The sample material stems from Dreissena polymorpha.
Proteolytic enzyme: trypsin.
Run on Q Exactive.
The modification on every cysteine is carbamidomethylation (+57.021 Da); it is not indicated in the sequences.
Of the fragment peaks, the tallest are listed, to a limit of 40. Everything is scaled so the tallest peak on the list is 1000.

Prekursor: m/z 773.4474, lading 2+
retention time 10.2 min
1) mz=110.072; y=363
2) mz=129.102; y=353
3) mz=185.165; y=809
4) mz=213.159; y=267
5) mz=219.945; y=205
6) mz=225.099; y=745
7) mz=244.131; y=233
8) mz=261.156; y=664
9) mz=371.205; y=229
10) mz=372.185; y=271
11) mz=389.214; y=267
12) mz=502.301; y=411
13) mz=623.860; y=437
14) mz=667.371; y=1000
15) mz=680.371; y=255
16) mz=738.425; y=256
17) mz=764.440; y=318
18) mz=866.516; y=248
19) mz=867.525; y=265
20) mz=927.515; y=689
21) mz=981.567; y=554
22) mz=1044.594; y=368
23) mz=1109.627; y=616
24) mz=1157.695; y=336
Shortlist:
- VLSHKDKHVLQNK: confident
Calculated monoisotopic mass: 1544.8787 Da; Bonds covered: 8 of 12; Taxon: Dreissena polymorpha; Precursor neutral mass: 1544.880 Da
Identified fragments: 110.07 [immonium H]; 129.10 [y1-H2O]; 185.17 [a2]; 213.16 [b2]; 225.10 [internal SH]; 244.13 [y2-NH3]; 261.16 [y2]; 371.21 [y3-H2O]; 372.19 [y3-NH3]; 389.21 [y3]; 502.30 [y4]; 623.86 [y10++]; 667.37 [y11++]; 680.37 [b6]; 738.43 [y6]; 764.44 [parent-H2O++]; 866.52 [y7]; 867.53 [y7 iso1]; 927.52 [b8-H2O]; 1044.59 [b9]; 1109.63 [y9]; 1157.70 [b10]